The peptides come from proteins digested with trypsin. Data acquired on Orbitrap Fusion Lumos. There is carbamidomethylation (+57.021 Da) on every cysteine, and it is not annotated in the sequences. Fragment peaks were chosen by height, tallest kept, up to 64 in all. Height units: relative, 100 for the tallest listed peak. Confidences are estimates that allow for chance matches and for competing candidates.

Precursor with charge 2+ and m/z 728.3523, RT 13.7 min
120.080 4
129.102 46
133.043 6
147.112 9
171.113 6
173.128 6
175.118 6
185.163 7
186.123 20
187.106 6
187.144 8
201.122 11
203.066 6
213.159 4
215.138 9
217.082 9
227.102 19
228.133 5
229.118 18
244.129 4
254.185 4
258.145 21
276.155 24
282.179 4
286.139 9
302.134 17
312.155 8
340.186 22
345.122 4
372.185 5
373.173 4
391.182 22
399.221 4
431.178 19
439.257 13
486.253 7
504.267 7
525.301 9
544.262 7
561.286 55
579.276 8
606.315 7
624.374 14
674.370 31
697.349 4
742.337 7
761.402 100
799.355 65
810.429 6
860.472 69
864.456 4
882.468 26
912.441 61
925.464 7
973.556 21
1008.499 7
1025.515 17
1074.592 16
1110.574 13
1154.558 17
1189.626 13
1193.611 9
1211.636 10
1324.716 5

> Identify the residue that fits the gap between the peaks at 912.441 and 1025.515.
The interval measures 113.074 and matches leucine or isoleucine (L/I), residue mass 113.084.

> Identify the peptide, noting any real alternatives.
#1 SDVEILGYCMLR, probability 0.99

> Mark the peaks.
133.043  C(cam) immonium
175.118  y1
203.066  b2
302.134  b3
431.178  b4
544.262  b5
579.276  y4
742.337  y5
799.355  y6
912.441  y7
1008.499  y8-17
1025.515  y8
1154.558  y9

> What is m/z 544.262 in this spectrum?
Ion: b5. m/z: 544.262. Corresponds to the first 5 residues (SDVEI), charge 1+.

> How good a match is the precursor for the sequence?
The mass error is +0.2 ppm, as the calculated m/z is 728.3522.

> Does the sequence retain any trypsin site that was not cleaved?
Zero missed sites.